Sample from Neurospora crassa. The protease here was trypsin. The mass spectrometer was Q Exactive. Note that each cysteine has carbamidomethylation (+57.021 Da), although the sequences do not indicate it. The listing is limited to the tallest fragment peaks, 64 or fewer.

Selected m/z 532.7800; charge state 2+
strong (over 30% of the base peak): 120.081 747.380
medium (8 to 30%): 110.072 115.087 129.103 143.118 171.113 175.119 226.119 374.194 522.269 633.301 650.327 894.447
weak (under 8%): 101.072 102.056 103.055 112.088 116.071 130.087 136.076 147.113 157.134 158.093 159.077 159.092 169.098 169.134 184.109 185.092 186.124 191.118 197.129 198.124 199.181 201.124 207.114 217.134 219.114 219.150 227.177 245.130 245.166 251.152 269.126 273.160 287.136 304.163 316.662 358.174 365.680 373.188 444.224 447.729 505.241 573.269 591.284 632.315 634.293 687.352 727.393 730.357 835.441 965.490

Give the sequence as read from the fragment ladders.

The precursor has m/z 532.7800 and charge 2+, which gives a neutral mass of 1063.545 Da.

For the y series, read from the C-terminus and start from water plus a proton (19.018):
y1 175.119: +156.101 = R
y2 304.163: +129.044 = E
y4 522.269: +218.106 = a gap (could be A + F, in either order)
y5 650.327: +128.058 = Q
y6 747.380: +97.053 = P
y7 894.447: +147.067 = F
y8 965.490: +71.043 = A
Delta (MH+ - last y): 99.06 = V

Putting the steps together: VAFPQ[218.106 Da]ER. This is not a full sequence.

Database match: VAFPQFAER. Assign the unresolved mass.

FA accounts for the 218.106 gap (calc. 218.106).
Its calculated mass is 1063.545 Da, and the precursor gives 1063.545.

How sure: 99%
Peak identities: immonium Q 101.072; immonium E 102.056; immonium R-NH3 112.088; immonium F 120.081; a2+ 143.118; y1-NH3+ 158.093; b2+ 171.113; y1+ 175.119; internal-AF-CO 191.118; internal-PQ-CO 198.124; internal-FP-CO 217.134; internal-AF 219.114; internal-PQ 226.119; internal-FP 245.130; y2-NH3+ 287.136; y2+ 304.163; y5-H2O++ 316.662; y3-NH3+ 358.174; y6-NH3++ 365.680; internal-FPQ 373.188; y6++ 374.194; internal-AFPQ 444.224; y7++ 447.729; y4-NH3+ 505.241; y4+ 522.269; internal-PQFAE 573.269; y5-H2O+ 632.315; y5-NH3+ 633.301; y5+ 650.327; y6-NH3+ 730.357; y6+ 747.380; y7+ 894.447; y8+ 965.490